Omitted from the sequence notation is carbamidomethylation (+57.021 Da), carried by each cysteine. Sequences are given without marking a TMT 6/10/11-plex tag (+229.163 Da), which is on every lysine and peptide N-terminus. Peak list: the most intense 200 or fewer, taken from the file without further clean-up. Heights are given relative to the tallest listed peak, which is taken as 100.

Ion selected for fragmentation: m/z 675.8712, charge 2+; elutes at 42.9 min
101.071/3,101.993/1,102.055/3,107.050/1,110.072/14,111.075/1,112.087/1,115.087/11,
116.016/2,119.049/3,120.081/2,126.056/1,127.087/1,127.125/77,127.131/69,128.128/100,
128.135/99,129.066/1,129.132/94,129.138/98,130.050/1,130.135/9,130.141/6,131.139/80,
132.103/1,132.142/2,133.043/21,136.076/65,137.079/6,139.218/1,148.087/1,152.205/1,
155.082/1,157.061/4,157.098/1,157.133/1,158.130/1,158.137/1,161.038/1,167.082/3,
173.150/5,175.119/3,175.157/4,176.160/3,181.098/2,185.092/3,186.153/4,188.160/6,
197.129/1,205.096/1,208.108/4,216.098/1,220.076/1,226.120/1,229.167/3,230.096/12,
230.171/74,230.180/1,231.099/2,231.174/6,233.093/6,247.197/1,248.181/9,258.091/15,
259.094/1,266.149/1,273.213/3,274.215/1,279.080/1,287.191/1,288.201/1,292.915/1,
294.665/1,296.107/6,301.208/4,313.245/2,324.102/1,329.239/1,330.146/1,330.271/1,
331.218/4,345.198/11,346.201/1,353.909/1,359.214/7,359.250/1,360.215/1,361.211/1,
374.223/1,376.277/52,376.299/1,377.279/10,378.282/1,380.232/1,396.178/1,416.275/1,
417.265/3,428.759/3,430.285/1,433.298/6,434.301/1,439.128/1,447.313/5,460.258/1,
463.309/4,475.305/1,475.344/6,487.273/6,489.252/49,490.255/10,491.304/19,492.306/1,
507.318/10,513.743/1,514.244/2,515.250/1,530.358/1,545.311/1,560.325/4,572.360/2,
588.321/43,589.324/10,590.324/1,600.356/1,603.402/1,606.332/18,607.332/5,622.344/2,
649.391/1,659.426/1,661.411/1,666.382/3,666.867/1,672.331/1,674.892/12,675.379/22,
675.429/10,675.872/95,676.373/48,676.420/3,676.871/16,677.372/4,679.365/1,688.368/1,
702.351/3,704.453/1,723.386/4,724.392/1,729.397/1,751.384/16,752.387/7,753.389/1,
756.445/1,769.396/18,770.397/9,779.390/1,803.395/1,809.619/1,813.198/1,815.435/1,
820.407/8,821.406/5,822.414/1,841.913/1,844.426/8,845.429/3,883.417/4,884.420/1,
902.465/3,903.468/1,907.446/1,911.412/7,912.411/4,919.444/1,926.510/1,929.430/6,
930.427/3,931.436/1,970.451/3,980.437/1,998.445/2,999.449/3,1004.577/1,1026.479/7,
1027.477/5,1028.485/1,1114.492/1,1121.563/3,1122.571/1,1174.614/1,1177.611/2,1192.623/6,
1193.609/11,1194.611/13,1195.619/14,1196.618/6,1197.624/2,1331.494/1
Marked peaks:
y1 +K 376.277
y2 +M 507.318
y3 +D 622.344
y4 +E 751.384
b1 +E 359.214
b2 +Q 487.273
b3 +L 600.356
b4 +E 729.397
b5 +D 844.426
y1-17 359.250
a1 331.218
a3 572.360
parent-18(2+) 666.867
parent(2+) 675.872
imm Q 101.071
imm E 102.055
intact tag 230.171
tag reporter 127.125
tag reporter 127.131
tag reporter 128.128
tag reporter 128.135
tag reporter 129.132
tag reporter 129.138
tag reporter 130.135
tag reporter 130.141
tag reporter 131.139
tag reporter+i 132.142
intact tag+i 231.174
b1+i 360.215
y1+i 377.279
y1+2i 378.282
parent(2+)+i 676.373
parent(2+)+2i 676.871
parent(2+)+3i 677.372
y4+i 752.387
y4+2i 753.389
b5+i 845.429
Potential peptides:
1. EQLEDMK, firm
Precursor mass error: +0.9 ppm
Intensity explained: 59%
Bond coverage: 6 of 6
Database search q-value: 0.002
From protein: Rho-associated protein kinase 1 (ROCK1, I3JSJ1)
Order taken from the database: none
Likely interfering peptide: DLTEVDAK, 2+, precursor 674.89. Ions: y2 447.313, y4 661.411, b4 688.368, b6 902.465, y7 1004.577

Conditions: The specimen is from Oreochromis niloticus niloticus. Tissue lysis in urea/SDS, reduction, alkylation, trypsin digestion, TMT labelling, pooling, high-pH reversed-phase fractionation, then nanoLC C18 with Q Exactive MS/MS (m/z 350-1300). Sample conditions: fraction: 5. Proteins were subjected to digestion with trypsin. Mass spectrometer Q Exactive, fragmentation HCD.